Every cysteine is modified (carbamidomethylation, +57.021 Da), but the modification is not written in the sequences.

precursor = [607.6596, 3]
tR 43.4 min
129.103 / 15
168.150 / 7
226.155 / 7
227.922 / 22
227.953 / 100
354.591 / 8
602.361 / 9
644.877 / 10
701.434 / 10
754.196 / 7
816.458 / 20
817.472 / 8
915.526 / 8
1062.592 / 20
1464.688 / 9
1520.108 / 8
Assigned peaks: 602.361 -> y5, 701.434 -> y6, 816.458 -> y7, 915.526 -> y8, 1062.592 -> y9
Top candidate: TM(+15.99)LGDPKFVDVSQVIR (90%)
Mods: oxidation on M2; Chemical formula: C80H133N21O25S; Species: Mus musculus; Neutral mass: 1819.957 Da; Stretches of unproven order: T1-K7, S12-R16

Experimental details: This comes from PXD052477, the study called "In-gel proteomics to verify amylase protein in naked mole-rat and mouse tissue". The study's record names Mus musculus and Heterocephalus glaber. Digestion was done with trypsin. Fragment spectra were generated by HCD and measured on Orbitrap Exploris 480.